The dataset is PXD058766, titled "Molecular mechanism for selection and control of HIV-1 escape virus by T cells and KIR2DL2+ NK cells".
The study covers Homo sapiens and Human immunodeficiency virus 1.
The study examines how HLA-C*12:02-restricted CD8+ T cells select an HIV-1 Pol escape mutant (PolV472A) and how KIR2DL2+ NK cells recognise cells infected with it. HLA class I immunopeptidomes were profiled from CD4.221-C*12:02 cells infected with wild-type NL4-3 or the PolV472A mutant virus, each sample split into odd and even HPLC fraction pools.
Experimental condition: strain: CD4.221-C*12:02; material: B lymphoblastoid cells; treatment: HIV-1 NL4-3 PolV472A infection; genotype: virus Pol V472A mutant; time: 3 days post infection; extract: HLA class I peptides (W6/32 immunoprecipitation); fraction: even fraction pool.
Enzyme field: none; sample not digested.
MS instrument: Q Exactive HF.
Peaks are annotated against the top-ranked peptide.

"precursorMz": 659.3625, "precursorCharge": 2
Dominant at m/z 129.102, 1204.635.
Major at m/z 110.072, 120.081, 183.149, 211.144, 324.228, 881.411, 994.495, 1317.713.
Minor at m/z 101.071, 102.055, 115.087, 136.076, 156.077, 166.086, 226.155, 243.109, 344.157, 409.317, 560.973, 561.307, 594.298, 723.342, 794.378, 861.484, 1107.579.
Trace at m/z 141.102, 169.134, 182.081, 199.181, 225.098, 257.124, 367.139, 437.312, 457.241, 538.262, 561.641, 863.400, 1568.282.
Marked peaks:
* 102.055 = immonium E
* 110.072 = immonium H
* 156.077 = y1
* 183.149 = a2
* 211.144 = b2
* 225.098 = y2-18
* 243.109 = y2
* 324.228 = b3
* 344.157 = y3
* 409.317 = a4
* 437.312 = b4
* 457.241 = y4
* 594.298 = y5
* 723.342 = y6
* 794.378 = y7
* 861.484 = b8
* 863.400 = y8-18
* 881.411 = y8
* 994.495 = y9
* 1107.579 = y10
* 1204.635 = y11
* 1317.713 = p
Match: IPIISAEHLTSH
ID confidence: almost certain
Calculated mass: 1316.7089 Da; Cleavages seen: 11 of 11; From protein: Muscleblind-like protein 1 (MBNL1, Q9NR56); Residues: 371-382; Residues whose order the peaks leave open: none